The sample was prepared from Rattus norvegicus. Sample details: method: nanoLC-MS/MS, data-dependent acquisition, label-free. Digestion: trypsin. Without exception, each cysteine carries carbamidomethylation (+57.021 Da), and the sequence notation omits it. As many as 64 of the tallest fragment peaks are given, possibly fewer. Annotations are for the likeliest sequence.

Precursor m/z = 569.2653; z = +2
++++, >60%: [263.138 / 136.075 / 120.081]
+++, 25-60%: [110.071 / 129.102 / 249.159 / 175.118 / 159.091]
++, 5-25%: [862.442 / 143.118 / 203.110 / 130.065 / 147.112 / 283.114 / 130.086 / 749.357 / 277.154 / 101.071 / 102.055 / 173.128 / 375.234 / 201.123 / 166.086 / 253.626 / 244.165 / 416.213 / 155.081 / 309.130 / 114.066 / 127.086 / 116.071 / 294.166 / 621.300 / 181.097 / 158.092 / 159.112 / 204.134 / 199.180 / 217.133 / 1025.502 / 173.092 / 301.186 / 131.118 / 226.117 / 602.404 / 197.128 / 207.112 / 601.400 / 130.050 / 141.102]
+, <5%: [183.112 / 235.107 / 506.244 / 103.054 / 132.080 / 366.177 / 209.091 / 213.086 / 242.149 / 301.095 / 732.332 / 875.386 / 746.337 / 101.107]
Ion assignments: 166.086 y1 +F; 263.138 y2 +P; 301.186 b3 +KTA; 416.213 b4 +D; 746.337 b7 +GSW; 875.386 b8 +E; 101.107 a1; 102.055 imm. E; 120.081 imm. F; 159.091 imm. W
Proposed sequence: KTADGSWEPF (firm)
Molecular formula: C52H72N12O17
Monoisotopic mass: 1136.5138 Da
From protein: Transthyretin (Ttr, P02767)
Location: 55-64
Organism: Rattus norvegicus
Observed mass: 1136.516 Da
Order not fixed by the main ion series: K1-A3, G5-W7